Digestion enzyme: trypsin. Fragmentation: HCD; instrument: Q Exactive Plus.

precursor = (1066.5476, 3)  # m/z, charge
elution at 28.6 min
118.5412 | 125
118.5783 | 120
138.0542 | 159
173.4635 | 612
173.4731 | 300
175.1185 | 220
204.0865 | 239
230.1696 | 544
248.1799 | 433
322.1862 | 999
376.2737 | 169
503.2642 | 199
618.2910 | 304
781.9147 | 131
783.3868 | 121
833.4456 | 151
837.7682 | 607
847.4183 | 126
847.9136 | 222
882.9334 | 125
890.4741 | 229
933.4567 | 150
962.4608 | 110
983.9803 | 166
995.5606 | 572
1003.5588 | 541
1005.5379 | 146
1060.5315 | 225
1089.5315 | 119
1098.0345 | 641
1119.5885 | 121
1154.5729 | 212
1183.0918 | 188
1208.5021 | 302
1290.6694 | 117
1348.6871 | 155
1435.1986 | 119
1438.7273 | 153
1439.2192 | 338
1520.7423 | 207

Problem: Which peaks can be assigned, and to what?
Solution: 175.1185 y1 | 322.1862 y2 | 833.4456 y7 | 890.4741 y8 | 1003.5588 y9 | 995.5606 y16++ | 1290.6694 y22++ | 503.2642 b3 | 618.2910 b4 | 1208.5021 b10 | 783.3868 b11++ | 847.4183 b12++ | 882.9334 b13++ | 933.4567 b14++ | 983.9803 b15++ | 1098.0345 b17++ | 1154.5729 b18++ | 1183.0918 b19++ | 1438.7273 b24++ | 1089.5315 b17-NH3++ | 1060.5315 parent-H2O+++ | 230.1696 cleaved tag | 847.9136 b12++ 13C | 1439.2192 b24++ 13C

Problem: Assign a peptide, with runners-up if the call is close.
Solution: [TMT6plex]-TGDDEATSSDK[TMT6plex]QATTIDIGPVLSDFR
Est. probability: 99%

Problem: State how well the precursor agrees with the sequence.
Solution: We calculate m/z 1066.5453, so the error is +2.1 ppm.

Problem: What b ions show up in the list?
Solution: b3, b4, b10, b11, b12, b13, b14, b15, b17, b18, b19 and b24.

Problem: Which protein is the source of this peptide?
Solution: Ubiquitin carboxyl-terminal hydrolase (CTHT_0067960, G0SGY0, Chaetomium thermophilum), residues 104 to 129.